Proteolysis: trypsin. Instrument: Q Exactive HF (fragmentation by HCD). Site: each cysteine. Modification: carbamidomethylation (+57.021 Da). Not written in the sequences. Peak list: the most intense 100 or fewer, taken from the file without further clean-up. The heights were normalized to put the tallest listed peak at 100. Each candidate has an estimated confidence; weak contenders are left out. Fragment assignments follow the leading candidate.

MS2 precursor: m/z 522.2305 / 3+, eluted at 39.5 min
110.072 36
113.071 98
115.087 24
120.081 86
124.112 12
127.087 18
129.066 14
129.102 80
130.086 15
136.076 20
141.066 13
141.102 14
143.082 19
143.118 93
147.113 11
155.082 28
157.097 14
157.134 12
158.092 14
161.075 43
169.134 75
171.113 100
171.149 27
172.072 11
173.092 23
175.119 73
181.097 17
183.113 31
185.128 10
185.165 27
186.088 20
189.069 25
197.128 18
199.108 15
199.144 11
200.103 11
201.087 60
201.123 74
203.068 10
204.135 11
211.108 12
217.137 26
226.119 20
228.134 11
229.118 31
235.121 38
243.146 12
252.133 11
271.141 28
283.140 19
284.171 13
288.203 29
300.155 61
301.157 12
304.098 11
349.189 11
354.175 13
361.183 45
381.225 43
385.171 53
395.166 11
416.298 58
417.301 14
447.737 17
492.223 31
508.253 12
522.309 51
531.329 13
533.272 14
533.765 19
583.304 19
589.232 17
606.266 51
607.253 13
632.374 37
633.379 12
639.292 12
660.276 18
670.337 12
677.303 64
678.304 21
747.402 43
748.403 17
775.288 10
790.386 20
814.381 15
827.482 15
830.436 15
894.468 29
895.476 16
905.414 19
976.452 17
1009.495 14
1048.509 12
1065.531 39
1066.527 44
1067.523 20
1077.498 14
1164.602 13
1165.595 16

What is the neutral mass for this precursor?
1563.670 Da. Working: subtract the proton mass 1.00728 from the m/z, then multiply by 3.

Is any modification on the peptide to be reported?
None to report.

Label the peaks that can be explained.
175.119 y1 +R, 361.183 y3 +GE, 181.097 y3 2+, 492.223 y4 +M, 606.266 y5 +N, 677.303 y6 +A, 790.386 y7 +I, 905.414 y8 +D, 976.452 y9 +A, 1077.498 y10 +T, 189.069 b2 +GM, 304.098 b3 +D, 589.232 b6 +SPT, 775.288 b8 +AD, 158.092 y1-NH3, 161.075 a2, 678.304 y6 M+1

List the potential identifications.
{"GMDSPTADIANMGER": "firm"}
Likely co-fragmented peptide: VAEVVGNFDTDLRK [z=3] - 147.113 y1, 171.113 b2, 300.155 b3, 416.298 y3, 632.374 y5, 747.402 y6, 894.468 y7, 1065.531 y9, 1164.602 y10